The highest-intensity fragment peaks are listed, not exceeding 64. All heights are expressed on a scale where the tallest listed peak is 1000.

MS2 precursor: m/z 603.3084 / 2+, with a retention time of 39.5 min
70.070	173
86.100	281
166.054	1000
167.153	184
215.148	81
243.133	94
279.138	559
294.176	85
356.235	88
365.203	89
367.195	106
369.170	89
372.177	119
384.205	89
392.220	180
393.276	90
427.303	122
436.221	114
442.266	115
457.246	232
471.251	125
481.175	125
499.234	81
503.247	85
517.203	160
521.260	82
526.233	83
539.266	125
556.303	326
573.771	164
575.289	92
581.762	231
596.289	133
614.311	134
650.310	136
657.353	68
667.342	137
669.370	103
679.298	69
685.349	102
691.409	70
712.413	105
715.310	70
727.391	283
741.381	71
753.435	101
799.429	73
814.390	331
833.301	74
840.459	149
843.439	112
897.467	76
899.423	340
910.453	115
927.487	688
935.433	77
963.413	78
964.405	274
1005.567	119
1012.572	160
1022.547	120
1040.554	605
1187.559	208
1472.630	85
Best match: AEKQVEELLM(+15.99), probability 0.99
Elemental formula: C51H88N12O19S | Share of listed intensity explained: 46%
Matched peaks: y1 = 166.054, y2 = 279.138, y3 = 392.220, y4 = 521.260, y5 = 650.310, b4 = 457.246, b5 = 556.303, b6 = 685.349, b7 = 814.390, b8 = 927.487, b9 = 1040.554, y4-H2O = 503.247, b6-H2O = 667.342, b8-NH3 = 910.453, b9-H2O = 1022.547, a6 = 657.353, int. EL = 243.133, int. EEL = 372.177

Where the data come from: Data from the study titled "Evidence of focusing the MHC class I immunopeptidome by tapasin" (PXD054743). The sample originates from Homo sapiens. The study asks whether the peptide-editing chaperone tapasin focuses the MHC class I peptide repertoire toward high-affinity ligands. MHC class I peptides were eluted from 721.220 cells engineered to express tapasin and one of three closely related allomorphs: HLA-B*44:02 (tapasin dependent), HLA-B*44:05 (tapasin independent) or HLA-B*44:05 W147A (tapasin dependent). The peptides of each line were fractionated into pools and analysed by mass spectrometry. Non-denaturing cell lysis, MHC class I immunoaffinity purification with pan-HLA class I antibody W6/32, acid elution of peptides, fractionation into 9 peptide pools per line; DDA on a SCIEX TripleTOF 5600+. Sample details: strain: LCL 721.220; material: B-lymphoblast cell line; genotype: HLA-B*44:05 with tapasin; extract: MHC class I immunoaffinity purified peptides, acid eluted; fraction: 1. Take into account that no protease digestion was applied to these peptides. The spectra were recorded on TripleTOF 5600.